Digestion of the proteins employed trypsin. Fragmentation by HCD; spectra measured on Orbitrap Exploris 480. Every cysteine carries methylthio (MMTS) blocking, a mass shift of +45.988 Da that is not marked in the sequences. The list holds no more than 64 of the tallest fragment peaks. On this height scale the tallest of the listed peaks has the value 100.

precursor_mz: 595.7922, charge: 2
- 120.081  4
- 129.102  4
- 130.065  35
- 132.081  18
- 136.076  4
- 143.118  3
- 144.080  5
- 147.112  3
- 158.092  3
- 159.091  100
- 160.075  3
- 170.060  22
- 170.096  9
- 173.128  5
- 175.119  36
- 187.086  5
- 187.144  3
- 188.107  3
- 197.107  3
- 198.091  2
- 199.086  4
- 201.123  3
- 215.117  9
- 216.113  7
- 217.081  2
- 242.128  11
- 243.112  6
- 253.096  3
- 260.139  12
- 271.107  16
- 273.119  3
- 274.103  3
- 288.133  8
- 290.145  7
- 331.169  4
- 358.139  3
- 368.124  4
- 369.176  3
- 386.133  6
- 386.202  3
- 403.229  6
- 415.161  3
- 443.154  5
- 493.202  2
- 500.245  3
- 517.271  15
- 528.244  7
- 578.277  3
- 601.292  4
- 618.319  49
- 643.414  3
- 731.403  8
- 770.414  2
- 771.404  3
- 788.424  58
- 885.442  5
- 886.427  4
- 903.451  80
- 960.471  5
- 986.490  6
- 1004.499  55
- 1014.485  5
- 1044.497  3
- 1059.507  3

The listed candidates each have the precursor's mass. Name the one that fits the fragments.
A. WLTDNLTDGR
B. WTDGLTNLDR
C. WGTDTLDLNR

B (WTDGLTNLDR). Totals of matched b and y ions: 2 for A, 10 for B and 4 for C.

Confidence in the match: very high
Peak labels:
175.119: y1
290.145: y2
403.229: y3
517.271: y4
618.319: y5
731.403: y6
788.424: y7
903.451: y8
1004.499: y9
288.133: b2
158.092: y1-NH3
273.119: y2-NH3
386.202: y3-NH3
500.245: y4-NH3
601.292: y5-NH3
770.414: y7-H2O
771.404: y7-NH3
885.442: y8-H2O
886.427: y8-NH3
986.490: y9-H2O
260.139: a2
217.081: TD internal
274.103: TDG internal
159.091: immonium W